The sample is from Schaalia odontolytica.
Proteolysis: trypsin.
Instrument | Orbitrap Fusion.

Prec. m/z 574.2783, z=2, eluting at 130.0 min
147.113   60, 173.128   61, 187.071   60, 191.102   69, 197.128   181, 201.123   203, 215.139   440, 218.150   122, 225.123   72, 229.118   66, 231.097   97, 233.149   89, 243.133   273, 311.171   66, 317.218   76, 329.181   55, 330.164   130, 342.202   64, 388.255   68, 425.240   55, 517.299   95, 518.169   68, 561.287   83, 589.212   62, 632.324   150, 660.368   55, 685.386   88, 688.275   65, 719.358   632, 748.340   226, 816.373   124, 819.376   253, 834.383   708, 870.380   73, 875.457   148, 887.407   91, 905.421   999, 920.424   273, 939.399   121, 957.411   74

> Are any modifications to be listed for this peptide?
No reportable modification.

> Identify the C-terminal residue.
K (lysine).

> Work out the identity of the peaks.
mz,ion
147.113,y1
218.150,y2
317.218,y3
388.255,y4
517.299,y5
632.324,y6
719.358,y7
834.383,y8
905.421,y9
243.133,b2
201.123,y2-NH3
816.373,y8-H2O
887.407,y9-H2O
225.123,b2-H2O
215.139,a2
187.071,internal AD

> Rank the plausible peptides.
- ELADSDEAVAK (confidence 99%)

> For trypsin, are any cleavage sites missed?
None present.

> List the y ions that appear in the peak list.
y1, y2, y3, y4, y5, y6, y7, y8 and y9.